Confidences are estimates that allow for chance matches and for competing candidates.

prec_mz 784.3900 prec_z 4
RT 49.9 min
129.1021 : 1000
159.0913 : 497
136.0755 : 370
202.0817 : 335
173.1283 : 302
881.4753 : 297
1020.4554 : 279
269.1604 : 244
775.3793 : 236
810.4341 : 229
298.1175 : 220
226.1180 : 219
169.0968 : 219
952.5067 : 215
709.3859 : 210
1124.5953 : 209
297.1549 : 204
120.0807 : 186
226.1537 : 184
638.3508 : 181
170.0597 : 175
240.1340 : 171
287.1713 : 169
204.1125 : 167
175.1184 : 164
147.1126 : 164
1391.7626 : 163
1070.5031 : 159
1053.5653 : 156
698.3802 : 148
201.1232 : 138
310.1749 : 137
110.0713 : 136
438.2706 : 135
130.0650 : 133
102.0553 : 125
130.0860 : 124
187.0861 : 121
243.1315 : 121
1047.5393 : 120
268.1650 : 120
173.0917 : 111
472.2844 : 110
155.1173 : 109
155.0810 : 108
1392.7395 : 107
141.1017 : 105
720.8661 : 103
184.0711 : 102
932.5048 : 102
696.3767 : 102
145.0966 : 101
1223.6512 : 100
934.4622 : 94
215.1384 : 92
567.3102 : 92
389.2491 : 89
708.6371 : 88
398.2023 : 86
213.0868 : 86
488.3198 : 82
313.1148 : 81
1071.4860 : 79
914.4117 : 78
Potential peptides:
#1 GGSLESDGC[+57.0215]PKEPAKTQPAVATAATAAEKYK selected as M+1: possible, 50%
#2 GGSLESDGC[+57.0215]PKEPAKTQ[+0.9840]PAVATAATAAEKYK: possible, 40%
The 1 Da shift has two readings: isotope or deamidation.
Protein match: Methyl-CpG-binding protein 2 (MECP2, P51608)
Protein positions: 421-451
Taxon: Homo sapiens
Observed mass: 3133.531 Da (M+1 peak)
Marked peaks, taking the likeliest candidate: 102.0553 (E immonium), 129.1021 (y1-H2O), 130.0860 (y1-NH3), 136.0755 (Y immonium), 147.1126 (y1), 184.0711 (b3-H2O), 202.0817 (b3), 268.1650 (PAV internal), 297.1549 (b4-H2O), 310.1749 (y2), 398.2023 (TQPA internal), 438.2706 (y3), 567.3102 (y4), 638.3508 (y5), 696.3767 (y14++), 709.3859 (y6), 775.3793 (b24+++), 810.4341 (y7), 881.4753 (y8), 952.5067 (y9), 1053.5653 (y10), 1124.5953 (y11), 1223.6512 (y12), 1391.7626 (y14)

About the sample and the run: Sample source (organism): Homo sapiens. Conditions of this sample: material: peripheral blood mononuclear cells; treatment: inflammatory stimulation plus dexamethasone; extract: nuclear proteins; method: Q Exactive LC-MS/MS. Proteins were proteolysed with trypsin. The spectra were recorded with HCD fragmentation.